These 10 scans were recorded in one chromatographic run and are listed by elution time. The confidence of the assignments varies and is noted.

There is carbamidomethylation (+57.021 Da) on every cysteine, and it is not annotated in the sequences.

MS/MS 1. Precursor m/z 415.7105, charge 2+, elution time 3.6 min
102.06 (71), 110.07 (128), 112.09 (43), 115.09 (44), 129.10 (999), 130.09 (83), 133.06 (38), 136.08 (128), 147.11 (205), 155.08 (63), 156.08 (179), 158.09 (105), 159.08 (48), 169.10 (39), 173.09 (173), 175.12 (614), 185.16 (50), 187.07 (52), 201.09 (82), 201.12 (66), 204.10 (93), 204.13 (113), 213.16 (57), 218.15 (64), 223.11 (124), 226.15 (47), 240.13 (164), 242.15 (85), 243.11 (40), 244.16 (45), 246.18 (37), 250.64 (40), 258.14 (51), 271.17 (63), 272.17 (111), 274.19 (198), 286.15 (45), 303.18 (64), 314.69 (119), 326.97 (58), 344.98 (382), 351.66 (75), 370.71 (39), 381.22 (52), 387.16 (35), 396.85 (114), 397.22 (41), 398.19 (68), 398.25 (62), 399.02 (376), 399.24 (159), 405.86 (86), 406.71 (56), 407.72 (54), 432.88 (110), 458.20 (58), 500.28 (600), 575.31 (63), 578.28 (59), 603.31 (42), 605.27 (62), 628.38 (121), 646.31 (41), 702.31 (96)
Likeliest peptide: KPFAGSSH [good]
Matched intensity: 11% | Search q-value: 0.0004 | Neutral mass: 829.406 Da
What each peak is: y1 at 156.08, immonium H at 110.07, y7 at 702.31, y7++ at 351.66, y6 at 605.27, y5 at 458.20, precursor-H2O++ at 406.71, b2 at 226.15, b6-NH3++ at 286.15, y2 at 243.11, y4 at 387.16

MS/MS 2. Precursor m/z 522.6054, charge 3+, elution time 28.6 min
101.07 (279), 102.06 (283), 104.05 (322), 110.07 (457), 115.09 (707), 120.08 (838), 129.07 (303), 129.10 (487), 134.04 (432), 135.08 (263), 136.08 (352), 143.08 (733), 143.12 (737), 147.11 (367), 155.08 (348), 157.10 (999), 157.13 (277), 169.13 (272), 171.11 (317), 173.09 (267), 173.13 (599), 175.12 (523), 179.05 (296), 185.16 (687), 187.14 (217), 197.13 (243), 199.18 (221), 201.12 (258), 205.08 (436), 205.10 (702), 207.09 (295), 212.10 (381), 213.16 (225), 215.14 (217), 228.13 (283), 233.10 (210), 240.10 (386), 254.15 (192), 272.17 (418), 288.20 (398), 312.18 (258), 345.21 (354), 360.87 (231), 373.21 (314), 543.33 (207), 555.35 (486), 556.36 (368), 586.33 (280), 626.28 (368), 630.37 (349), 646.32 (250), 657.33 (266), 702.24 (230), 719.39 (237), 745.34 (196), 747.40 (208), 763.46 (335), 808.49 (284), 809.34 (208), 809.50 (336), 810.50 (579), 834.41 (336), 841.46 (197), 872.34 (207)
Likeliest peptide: KGVTLMPNVGYGSDK [fair]
Neutral mass: 1564.794 Da
What each peak is: y1-H2O at 129.10, y6 at 626.28, y1 at 147.11, immonium Y at 136.08, b6 at 630.37, immonium M at 104.05, b8 at 841.46

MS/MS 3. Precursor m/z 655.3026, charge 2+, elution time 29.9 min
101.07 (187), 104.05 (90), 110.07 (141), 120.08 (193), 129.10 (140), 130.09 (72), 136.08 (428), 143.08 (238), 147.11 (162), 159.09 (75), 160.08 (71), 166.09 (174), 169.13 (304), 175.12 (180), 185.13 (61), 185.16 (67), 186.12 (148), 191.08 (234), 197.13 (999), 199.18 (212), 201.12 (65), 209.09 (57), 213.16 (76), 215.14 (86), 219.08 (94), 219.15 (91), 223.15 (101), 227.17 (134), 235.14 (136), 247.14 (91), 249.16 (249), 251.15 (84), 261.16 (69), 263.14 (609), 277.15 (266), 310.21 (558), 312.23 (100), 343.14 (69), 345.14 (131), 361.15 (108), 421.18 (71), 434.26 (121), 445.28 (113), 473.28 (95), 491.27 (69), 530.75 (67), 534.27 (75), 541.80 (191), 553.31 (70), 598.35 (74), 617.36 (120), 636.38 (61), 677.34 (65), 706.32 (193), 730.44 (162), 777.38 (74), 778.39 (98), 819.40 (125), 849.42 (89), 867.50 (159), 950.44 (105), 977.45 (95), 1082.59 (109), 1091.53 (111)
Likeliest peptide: SMGGQATWACLK [good]
Matched intensity: 15% | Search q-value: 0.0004 | Neutral mass: 1308.591 Da
What each peak is: a2 at 191.08, immonium Q at 101.07, y1 at 147.11, y1-H2O at 129.10, y10 at 1091.53, y6 at 778.39, b2 at 219.08, immonium M at 104.05, y7 at 849.42, immonium W at 159.09, y1-NH3 at 130.09, y4 at 491.27, y5 at 677.34

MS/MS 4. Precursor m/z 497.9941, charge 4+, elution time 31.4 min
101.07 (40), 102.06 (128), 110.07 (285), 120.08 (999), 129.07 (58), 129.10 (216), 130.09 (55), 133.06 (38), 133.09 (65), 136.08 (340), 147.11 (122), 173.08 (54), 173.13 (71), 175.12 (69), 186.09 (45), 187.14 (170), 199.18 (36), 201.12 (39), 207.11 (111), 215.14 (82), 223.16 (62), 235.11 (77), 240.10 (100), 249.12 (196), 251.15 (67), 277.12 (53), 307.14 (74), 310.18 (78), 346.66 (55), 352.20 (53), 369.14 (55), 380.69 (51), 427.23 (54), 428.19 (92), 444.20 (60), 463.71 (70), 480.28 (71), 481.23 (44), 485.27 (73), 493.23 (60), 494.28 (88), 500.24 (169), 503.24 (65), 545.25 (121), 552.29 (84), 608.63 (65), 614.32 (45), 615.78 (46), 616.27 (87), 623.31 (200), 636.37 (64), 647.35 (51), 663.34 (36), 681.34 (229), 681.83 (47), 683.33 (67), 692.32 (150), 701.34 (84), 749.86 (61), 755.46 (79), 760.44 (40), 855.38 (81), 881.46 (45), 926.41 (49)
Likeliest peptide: FETIHIQDSTGHEFATR [good]
Matched intensity: 38% | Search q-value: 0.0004 | Neutral mass: 1987.947 Da
What each peak is: immonium F at 120.08, immonium H at 110.07, y5 at 623.31, a2 at 249.12, y13+++ at 500.24, immonium E at 102.06, y11-NH3++ at 616.27, y1 at 175.12, y9++ at 503.24, y13++ at 749.86, internal-TIH at 352.20, b2 at 277.12, y6++ at 380.69, y11-H2O++ at 615.78, immonium Q at 101.07

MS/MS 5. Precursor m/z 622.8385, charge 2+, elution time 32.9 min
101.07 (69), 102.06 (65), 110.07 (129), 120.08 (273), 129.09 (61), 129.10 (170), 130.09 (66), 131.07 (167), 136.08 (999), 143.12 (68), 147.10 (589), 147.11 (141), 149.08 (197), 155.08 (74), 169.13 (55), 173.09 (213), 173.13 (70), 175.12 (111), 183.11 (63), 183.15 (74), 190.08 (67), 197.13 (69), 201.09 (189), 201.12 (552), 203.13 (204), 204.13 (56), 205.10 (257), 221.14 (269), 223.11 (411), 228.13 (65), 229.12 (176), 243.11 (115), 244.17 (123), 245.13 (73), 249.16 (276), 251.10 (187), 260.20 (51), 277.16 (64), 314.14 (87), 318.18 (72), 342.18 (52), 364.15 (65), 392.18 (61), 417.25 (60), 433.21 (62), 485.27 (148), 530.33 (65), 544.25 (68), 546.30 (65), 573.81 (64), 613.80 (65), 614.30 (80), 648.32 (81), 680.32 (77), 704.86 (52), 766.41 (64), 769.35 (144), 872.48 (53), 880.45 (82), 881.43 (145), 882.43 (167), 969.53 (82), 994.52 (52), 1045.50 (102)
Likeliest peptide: FGAPDNILVNGK [good]
Matched intensity: 16% | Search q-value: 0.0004 | Neutral mass: 1243.662 Da
What each peak is: immonium F at 120.08, b2 at 205.10, y1-H2O at 129.10, y9++ at 485.27, y1 at 147.11, y9 at 969.53, y3 at 318.18, y1-NH3 at 130.09, y5 at 530.33, y4 at 417.25, y2 at 204.13, y8 at 872.48

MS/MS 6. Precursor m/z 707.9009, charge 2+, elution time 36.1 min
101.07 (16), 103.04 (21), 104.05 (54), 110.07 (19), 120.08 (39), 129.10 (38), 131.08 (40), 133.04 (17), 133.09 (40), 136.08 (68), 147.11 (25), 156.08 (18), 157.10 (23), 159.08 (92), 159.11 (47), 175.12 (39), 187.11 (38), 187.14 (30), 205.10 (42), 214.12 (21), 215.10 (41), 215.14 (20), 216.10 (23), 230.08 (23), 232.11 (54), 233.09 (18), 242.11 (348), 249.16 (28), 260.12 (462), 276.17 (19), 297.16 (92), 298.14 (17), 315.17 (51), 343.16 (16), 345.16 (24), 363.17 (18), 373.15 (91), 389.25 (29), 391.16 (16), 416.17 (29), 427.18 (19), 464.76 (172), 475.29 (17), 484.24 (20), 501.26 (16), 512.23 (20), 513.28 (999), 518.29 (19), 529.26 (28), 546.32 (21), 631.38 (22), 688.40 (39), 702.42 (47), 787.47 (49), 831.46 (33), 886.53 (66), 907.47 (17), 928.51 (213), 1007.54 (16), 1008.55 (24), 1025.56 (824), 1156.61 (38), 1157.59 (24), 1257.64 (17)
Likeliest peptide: SVDNIVVAAATVQK [good]
Matched intensity: 9% | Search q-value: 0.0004 | Neutral mass: 1413.787 Da
What each peak is: y9 at 886.53, y8 at 787.47, a2 at 159.11, y7 at 688.40, b2 at 187.11, y1-H2O at 129.10, b4 at 416.17, b5 at 529.26, y1 at 147.11, y5 at 546.32, b5-NH3 at 512.23, y4 at 475.29, immonium Q at 101.07, a5 at 501.26

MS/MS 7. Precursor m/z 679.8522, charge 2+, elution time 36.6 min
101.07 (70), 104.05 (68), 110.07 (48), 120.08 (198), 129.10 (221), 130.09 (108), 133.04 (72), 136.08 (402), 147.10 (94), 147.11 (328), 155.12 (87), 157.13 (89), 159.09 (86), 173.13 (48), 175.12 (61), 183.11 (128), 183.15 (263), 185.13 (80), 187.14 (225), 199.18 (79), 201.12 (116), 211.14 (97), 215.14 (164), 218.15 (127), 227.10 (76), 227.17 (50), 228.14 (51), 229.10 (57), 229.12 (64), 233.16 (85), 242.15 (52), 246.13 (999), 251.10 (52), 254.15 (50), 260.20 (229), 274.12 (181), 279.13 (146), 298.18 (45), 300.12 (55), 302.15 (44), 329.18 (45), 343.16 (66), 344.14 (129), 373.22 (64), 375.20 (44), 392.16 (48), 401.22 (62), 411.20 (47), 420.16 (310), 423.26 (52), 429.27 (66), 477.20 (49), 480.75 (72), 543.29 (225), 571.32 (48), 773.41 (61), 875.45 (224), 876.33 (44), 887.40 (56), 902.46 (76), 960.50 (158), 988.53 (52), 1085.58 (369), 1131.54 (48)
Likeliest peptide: CLPISNDVLEAK [good]
Matched intensity: 39% | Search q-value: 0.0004 | Neutral mass: 1357.690 Da
What each peak is: a2 at 246.13, y10 at 1085.58, y1 at 147.11, y10++ at 543.29, y8 at 875.45, y1-H2O at 129.10, b2 at 274.12, y2 at 218.15, y2-NH3 at 201.12, y1-NH3 at 130.09, a1 at 133.04, y9 at 988.53, internal-PIS at 298.18, y3-H2O at 329.18

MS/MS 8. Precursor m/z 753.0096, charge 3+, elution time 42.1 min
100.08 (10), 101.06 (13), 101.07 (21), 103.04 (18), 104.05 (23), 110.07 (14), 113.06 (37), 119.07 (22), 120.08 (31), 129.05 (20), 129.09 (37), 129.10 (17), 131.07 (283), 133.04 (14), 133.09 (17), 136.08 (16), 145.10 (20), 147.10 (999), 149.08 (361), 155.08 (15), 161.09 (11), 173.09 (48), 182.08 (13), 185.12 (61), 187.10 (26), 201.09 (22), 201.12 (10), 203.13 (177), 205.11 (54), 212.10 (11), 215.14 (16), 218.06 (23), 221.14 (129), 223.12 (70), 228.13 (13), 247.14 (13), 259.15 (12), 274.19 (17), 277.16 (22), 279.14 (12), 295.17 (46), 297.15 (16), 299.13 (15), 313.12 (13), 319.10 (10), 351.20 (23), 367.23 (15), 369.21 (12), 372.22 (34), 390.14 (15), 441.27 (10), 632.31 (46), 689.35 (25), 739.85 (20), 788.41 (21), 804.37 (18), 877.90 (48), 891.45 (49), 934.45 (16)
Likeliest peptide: ATGCIFEYDATHPEGSGIGFK [good]
Matched intensity: 12% | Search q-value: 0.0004 | Neutral mass: 2256.007 Da
What each peak is: y9 at 891.45, y16++ at 877.90, b2 at 173.09, immonium F at 120.08, y3 at 351.20, a2 at 145.10, y14++ at 739.85, y15++ at 804.37, y1-H2O at 129.10, y17++ at 934.45, immonium Y at 136.08, b2-H2O at 155.08, b4 at 390.14, immonium H at 110.07, immonium C(cam) at 133.04, b3-H2O at 212.10

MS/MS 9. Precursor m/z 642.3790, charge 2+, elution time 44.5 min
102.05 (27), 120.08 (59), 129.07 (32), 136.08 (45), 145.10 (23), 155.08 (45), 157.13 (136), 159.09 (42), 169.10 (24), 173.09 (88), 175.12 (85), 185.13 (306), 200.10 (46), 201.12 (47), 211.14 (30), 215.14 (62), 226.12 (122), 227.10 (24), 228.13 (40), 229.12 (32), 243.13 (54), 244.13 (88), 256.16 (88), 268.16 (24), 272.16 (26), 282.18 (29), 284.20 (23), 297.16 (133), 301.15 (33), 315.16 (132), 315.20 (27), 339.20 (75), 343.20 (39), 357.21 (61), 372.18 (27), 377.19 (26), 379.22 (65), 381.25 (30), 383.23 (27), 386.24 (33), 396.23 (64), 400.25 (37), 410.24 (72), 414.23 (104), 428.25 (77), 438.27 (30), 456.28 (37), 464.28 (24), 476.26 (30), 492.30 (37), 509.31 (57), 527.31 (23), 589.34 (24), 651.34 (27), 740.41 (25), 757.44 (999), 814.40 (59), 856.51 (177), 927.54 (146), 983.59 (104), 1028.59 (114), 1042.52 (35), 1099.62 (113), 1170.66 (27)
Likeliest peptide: IAATAVPALVMAR [firm]
Matched intensity: 72% | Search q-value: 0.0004 | Neutral mass: 1282.743 Da
What each peak is: y7 at 757.44, b2 at 185.13, y8 at 856.51, y9 at 927.54, a2 at 157.13, internal-AATA at 315.16, internal-AAT-H2O at 226.12, y10 at 1028.59, y11 at 1099.62, internal-AAT at 244.13, internal-AT at 173.09, b3 at 256.16, y1 at 175.12, b5 at 428.25, b4-H2O at 339.20, b5-H2O at 410.24, y7++ at 379.22, b4 at 357.21, b6-H2O at 509.31, internal-AT-H2O at 155.08, internal-ATAV at 343.20, a5 at 400.25, internal-VPAL at 381.25, y4 at 476.26, internal-PAL at 282.18, y12 at 1170.66, internal-TAV at 272.16, y3 at 377.19, y7-NH3 at 740.41, internal-AVP at 268.16, y5 at 589.34, internal-PA at 169.10, internal-AT-CO at 145.10, b6 at 527.31, internal-ALV at 284.20

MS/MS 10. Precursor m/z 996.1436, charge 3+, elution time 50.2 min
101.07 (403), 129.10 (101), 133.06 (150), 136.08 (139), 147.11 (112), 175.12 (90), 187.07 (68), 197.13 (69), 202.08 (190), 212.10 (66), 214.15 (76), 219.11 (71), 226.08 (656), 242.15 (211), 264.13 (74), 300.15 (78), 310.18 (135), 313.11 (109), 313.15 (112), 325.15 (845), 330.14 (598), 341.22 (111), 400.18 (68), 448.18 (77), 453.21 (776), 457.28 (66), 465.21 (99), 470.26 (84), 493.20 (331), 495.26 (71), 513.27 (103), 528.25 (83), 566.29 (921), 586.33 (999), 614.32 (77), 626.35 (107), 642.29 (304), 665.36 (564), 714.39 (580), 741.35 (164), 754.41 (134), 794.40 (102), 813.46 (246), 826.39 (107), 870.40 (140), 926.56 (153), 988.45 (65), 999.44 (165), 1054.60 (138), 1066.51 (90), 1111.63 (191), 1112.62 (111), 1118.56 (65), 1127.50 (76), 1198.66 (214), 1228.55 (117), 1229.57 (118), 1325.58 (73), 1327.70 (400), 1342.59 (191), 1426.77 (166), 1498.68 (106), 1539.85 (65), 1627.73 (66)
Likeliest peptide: SNQYPNTSLIQIEGVNTQEEVNW(diox)YK [good]
Matched intensity: 33% | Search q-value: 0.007 | Neutral mass: 2985.409 Da
What each peak is: b3 at 330.14, immonium Q at 101.07, b4 at 493.20, y4 at 642.29, y10 at 1342.59, b2 at 202.08, y7 at 999.44, y5 at 741.35, y6 at 870.40, immonium Y at 136.08, y2 at 310.18, y9 M+1 at 1229.57, y9 at 1228.55, y1 at 147.11, internal-PNT at 313.15, b3-NH3 at 313.11, internal-PNTSLI at 626.35, y12 at 1498.68, internal-PNTSL at 513.27, y1-H2O at 129.10, a4 at 465.21, y3 at 528.25, internal-IEG at 300.15, y8 at 1127.50, internal-PNTS at 400.18, y13 at 1627.73, b10 at 1118.56, b9-NH3 at 988.45

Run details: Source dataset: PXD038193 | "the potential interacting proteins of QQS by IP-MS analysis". Origin (species): Arabidopsis thaliana. The study looks for proteins that interact with QQS in Arabidopsis anthers at flower stages 12-15. Anthers from plants overexpressing tagged QQS (35S:QQS-Flag or 35S:QQS-GFP) and from wild type were immunoprecipitated with anti-FLAG or anti-GFP and analysed by MS. Wild type serves as the background control for each tag. Proteolysis was carried out with trypsin. Instrument: LTQ (fragmentation by HCD).